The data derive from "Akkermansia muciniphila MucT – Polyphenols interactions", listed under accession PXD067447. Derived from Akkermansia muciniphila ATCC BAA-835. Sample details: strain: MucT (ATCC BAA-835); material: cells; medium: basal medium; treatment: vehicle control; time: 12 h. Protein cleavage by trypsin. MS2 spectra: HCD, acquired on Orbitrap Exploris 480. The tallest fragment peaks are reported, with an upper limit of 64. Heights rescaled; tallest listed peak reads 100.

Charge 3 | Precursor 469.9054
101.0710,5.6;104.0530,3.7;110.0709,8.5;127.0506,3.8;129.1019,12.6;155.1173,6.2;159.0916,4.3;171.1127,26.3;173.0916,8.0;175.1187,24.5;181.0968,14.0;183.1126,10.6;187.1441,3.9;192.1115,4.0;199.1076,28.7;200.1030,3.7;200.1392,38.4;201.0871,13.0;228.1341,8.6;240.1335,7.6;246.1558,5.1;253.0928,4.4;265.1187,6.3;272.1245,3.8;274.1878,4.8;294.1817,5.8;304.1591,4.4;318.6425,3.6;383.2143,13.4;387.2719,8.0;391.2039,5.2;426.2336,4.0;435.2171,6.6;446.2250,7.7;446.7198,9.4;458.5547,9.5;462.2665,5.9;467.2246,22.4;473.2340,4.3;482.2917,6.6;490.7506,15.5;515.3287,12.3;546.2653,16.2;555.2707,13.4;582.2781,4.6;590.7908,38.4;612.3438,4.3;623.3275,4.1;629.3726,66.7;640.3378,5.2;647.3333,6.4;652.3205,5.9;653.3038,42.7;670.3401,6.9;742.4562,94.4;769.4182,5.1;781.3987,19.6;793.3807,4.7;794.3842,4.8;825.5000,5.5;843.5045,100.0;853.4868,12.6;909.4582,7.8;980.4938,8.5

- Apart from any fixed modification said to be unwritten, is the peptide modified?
  The answer is no.

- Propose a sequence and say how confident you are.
  NLAEAQKWYER (99%)

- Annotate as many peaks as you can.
  101.0710 is Q immonium, 159.0916 is W immonium, 175.1187 is y1, 200.1392 is a2, 228.1341 is b2, 272.1245 is int(AEA), 304.1591 is y2, 318.6425 is y4-NH3^2+, 391.2039 is y5^2+, 446.2250 is y6-H2O^2+, 446.7198 is y6-NH3^2+, 467.2246 is y3, 490.7506 is y7^2+, 546.2653 is y8-H2O^2+, 555.2707 is y8^2+, 582.2781 is y9-NH3^2+, 590.7908 is y9^2+, 647.3333 is y10^2+, 653.3038 is y4, 781.3987 is y5, 909.4582 is y6, 980.4938 is y7
Probably mixed in: PTINQLVR/2 at m/z 470.78, with 199.1076 is b2, 274.1878 is y2, 387.2719 is y3, 426.2336 is b4, 515.3287 is y4, 629.3726 is y5, 742.4562 is y6, 843.5045 is y7